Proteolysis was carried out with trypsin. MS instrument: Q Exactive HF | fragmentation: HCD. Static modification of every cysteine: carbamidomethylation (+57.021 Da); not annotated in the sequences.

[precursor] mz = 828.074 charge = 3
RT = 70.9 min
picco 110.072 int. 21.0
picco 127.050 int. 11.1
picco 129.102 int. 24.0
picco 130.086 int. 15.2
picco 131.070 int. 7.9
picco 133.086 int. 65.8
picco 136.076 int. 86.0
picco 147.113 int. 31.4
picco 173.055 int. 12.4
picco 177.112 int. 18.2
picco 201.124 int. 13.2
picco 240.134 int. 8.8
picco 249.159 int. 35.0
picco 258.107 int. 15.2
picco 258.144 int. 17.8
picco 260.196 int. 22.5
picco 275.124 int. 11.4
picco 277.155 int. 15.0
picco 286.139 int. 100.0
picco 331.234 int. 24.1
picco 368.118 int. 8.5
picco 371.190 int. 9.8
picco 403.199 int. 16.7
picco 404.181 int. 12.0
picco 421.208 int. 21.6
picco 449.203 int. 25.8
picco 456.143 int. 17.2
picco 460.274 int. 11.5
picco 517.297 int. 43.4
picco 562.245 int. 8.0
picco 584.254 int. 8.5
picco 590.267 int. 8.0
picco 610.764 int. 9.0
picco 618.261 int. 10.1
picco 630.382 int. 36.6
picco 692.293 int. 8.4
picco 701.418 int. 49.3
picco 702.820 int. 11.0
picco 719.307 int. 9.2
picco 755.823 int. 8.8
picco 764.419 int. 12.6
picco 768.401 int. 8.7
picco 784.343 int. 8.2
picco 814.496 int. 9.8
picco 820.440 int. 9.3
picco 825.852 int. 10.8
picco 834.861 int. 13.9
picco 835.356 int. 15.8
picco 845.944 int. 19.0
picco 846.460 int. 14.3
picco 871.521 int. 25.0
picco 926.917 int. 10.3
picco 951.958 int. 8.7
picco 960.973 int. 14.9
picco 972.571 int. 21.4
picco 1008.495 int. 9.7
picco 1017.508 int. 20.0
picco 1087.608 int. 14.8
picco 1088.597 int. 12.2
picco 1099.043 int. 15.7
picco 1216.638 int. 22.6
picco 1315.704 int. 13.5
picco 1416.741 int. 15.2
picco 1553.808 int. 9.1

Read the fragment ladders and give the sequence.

Precursor m/z 828.074 at 3+ works out to 2481.200 Da neutral mass.

The y ladder begins at 19.018 (water plus a proton) and is read from the C-terminus:
y1 147.113: +128.095 = K
y2 260.196: +113.083 = L/I
y3 331.234: +71.038 = A
y4 460.274: +129.040 = E
y5 517.297: +57.023 = G
y6 630.382: +113.085 = L/I
y7 701.418: +71.036 = A
y8 814.496: +113.078 = L/I
y9 871.521: +57.025 = G
y10 972.571: +101.050 = T
y11 1087.608: +115.037 = D
y12 1216.638: +129.030 = E
y13 1315.704: +99.066 = V
y14 1416.741: +101.037 = T
y15 1553.808: +137.067 = H
From the end of the y ladder to the whole peptide (MH+): 928.40 = unidentified residues

Reading from the N-terminal end, the b series starts at a proton (1.007):
b2 173.055: +172.048 = possibly D + G
b3 286.139: +113.084 = L/I
b4 449.203: +163.064 = Y

Between the cleavages of b 449.203 and y 1553.808, by the precursor mass: 480.20 = unidentified residues

Combined: [gap 172.048]LY[gap 480.20]HTVEDTGLALGEALK. These steps give only the mass of each gap. I and L are not distinguished.

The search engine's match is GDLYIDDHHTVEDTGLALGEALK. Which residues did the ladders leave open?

172.048: GD, 172.048 by calculation
480.20: IDDH, 480.197 by calculation
Whole peptide: calculated 2481.202 Da, measured 2481.200.

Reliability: confident, 99%
Assigned peaks: {"110.072": "Imm-H", "129.102": "y1-H2O", "130.086": "y1-NH3", "136.076": "Imm-Y", "147.113": "y1", "173.055": "b2", "201.124": "internal TV", "249.159": "internal LY-CO", "258.107": "internal GEA", "258.144": "a3", "260.196": "y2", "275.124": "internal HH", "277.155": "internal LY", "286.139": "b3", "331.234": "y3", "368.118": "internal DDH", "371.190": "internal ALGE", "421.208": "a4", "449.203": "b4", "460.274": "y4", "517.297": "y5", "584.254": "b10++", "630.382": "y6", "701.418": "y7", "755.823": "b13++", "768.401": "y15-H2O++", "814.496": "y8", "825.852": "b15-H2O++", "834.861": "b15++", "835.356": "b15++ 13C", "845.944": "y16++", "871.521": "y9", "926.917": "b17++", "951.958": "y18-H2O++", "960.973": "y18++", "972.571": "y10", "1008.495": "y19-H2O++", "1017.508": "y19++", "1087.608": "y11", "1099.043": "y20++", "1216.638": "y12", "1315.704": "y13", "1416.741": "y14", "1553.808": "y15"}